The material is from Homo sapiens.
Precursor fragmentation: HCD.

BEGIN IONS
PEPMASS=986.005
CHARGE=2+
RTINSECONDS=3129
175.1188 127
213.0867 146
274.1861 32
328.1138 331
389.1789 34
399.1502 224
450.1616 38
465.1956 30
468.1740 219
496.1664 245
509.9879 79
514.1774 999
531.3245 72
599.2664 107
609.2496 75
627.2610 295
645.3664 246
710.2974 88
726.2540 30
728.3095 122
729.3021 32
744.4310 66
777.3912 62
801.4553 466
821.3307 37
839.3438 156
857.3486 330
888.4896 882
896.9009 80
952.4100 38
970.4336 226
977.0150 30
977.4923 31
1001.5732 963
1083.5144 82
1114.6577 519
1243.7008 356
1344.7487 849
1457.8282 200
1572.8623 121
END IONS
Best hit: PDDADITEILSGVNSGLVR
Confidence: secure, 99%
Runners-up: n/a
Chemical formula: C83H139N23O32; Monoisotopic mass: 1969.9956 Da; Matched intensity: 92%; From protein: Testis-specific serine kinase substrate (TSKS, Q9UJT2); Location: 124-142; Taxon: Homo sapiens; Measured neutral mass: 1969.995 Da
Marked peaks:
ion	m/z
y(1)	175.12
y(2)	274.19
y(5)	531.32
y(6)	645.37
y(7)	744.43
y(8)	801.46
y(9)	888.49
y(10)	1001.57
y(11)	1114.66
y(12)	1243.70
y(13)	1344.75
y(14)	1457.83
y(15)	1572.86
b(2)	213.09
b(3)	328.11
b(4)	399.15
b(5)	514.18
b(6)	627.26
b(7)	728.31
b(8)	857.35
b(9)	970.43
b(10)	1083.51
b(5)-18	496.17
b(6)-18	609.25
b(7)-18	710.30
b(8)-18	839.34
a(6)	599.27
p-17^2	977.49